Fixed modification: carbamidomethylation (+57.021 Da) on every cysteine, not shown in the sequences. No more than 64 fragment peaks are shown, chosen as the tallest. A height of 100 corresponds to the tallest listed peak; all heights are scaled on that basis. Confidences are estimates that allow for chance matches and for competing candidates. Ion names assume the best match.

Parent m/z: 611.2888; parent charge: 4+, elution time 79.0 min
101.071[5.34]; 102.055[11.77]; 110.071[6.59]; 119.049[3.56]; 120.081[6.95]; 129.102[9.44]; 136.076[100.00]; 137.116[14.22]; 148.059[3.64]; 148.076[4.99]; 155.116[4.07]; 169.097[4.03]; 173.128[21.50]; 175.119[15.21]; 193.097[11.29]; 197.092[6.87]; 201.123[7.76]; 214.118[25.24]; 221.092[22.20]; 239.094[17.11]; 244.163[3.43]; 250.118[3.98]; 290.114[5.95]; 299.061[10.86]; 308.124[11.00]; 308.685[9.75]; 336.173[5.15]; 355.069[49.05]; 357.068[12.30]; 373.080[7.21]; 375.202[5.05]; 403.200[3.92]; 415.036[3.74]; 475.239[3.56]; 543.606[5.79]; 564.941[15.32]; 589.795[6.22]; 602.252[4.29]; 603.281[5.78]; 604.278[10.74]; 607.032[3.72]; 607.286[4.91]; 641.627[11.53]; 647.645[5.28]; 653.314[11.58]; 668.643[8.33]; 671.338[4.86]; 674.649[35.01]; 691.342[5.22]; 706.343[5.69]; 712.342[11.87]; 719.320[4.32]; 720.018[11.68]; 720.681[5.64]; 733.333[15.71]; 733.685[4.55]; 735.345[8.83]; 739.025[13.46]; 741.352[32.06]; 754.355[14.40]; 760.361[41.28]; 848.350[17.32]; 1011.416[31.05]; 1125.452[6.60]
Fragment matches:
175.119 → y1
244.163 → y3^2+
308.685 → y4^2+
604.278 → y9^2+
564.941 → y13^3+
603.281 → y14^3+
641.627 → y15^3+
674.649 → y16^3+
712.342 → y17^3+
741.352 → y18^3+
760.361 → y19^3+
221.092 → b2
308.124 → b3
290.114 → b3-H2O
403.200 → b4-H2O
193.097 → a2
607.032 → p-NH3^4+
173.128 → int(SI-CO)
201.123 → int(SI)
102.055 → Imm-E
136.076 → Imm-Y
607.286 → p-NH3^4+ iso1
Candidate: YGSIVDDERLSAEEM(ox)DERRR
Confidence: 99%
Mods: oxidation on M15
Chemical formula: C98H160N32O39S
Theoretical neutral mass: 2441.1241 Da
Share of listed intensity explained: 50%
Bond coverage: 11 of 19
Source protein: Ras GTPase-activating-like protein IQGAP2 (IQGAP2, Q13576)
Residues: 14-33
Observed mass: 2441.126 Da
Stretches of unproven order: E8-S11, A12-D16

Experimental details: The biological source of the sample is Homo sapiens. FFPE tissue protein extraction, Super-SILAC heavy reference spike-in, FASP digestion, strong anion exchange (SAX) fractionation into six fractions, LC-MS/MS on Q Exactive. Recorded for this sample: material: prostate tissue (FFPE radical prostatectomy); extract: whole cell protein extract, SAX fractionated; method: Super-SILAC spike-in reference, Q Exactive. Proteins were proteolysed with trypsin. The data were collected using HCD fragmentation.